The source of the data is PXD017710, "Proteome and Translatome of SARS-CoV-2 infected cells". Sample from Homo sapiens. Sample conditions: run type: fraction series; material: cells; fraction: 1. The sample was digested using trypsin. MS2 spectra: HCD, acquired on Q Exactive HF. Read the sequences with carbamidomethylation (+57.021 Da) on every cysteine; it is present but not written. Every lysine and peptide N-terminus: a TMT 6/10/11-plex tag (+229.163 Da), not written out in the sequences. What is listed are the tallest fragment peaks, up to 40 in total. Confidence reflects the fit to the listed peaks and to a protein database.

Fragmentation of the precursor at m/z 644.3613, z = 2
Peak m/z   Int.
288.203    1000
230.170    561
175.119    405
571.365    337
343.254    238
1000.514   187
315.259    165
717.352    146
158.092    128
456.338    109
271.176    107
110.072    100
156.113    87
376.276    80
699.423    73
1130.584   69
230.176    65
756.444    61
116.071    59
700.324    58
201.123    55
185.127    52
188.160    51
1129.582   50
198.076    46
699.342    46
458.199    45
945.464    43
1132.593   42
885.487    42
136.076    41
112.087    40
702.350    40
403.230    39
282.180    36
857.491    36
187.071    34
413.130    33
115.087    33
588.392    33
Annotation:
175.12,y1
288.20,y2
403.23,y3
717.35,y6
945.46,y8
343.25,b1
456.34,b2
571.37,b3
699.42,b4
756.44,b5
885.49,b6
1000.51,b7
158.09,y1-NH3
271.18,y2-NH3
699.34,y6-H2O
700.32,y6-NH3
315.26,a1
857.49,a6
187.07,int. GE
112.09,R-NH3 immonium
230.17,whole tag
Call: LLDQGEDLR
Confidence in the match: 99%
PTMs: only the fixed ones
Chemical formula: C52[13C]4H95N14[15N]O19
Share of listed intensity explained: 79%
Cleavages seen: 8 of 8
From protein: Cingulin (CGN, Q9P2M7)
Organism: Homo sapiens
Measured neutral mass: 1286.708 Da